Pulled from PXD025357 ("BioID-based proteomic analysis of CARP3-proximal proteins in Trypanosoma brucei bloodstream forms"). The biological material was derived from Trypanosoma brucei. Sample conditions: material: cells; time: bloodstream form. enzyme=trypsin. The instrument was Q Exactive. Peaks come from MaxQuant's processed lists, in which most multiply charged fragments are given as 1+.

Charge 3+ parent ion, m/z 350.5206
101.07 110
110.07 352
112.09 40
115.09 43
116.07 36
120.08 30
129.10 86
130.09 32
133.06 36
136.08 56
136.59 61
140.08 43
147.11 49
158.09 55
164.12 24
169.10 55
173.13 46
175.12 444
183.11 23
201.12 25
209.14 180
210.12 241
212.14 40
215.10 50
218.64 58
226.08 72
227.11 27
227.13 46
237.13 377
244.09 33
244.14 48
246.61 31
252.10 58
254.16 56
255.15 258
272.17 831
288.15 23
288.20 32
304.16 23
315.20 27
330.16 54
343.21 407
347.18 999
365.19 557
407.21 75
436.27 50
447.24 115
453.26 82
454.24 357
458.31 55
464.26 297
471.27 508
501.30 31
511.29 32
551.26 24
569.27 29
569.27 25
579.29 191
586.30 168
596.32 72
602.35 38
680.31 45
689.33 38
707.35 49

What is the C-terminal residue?
Arginine, symbol R.

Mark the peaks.
y1 +R at 175.12, y2 +P at 272.17, y2²⁺ at 136.59, y3 +A at 343.21, y4 +Q at 471.27, y5 +D at 586.30, b2 +HV at 237.13, b3 +Q at 365.19, b4 +V at 464.26, b5 +D at 579.29, b6 +Q at 707.35, y1-NH3 at 158.09, y2-H2O at 254.16, y2-NH3 at 255.15, y4-H2O at 453.26, y4-NH3 at 454.24, y5-NH3 at 569.27, b3-H2O at 347.18, b4-NH3 at 447.24, b6-H2O at 689.33, a2 at 209.14, int. VD at 215.10, int. DQ at 244.09, Q immonium at 101.07, H immonium at 110.07, R-NH3 immonium at 112.09

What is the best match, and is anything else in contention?
HVQVDQAPR - 0.99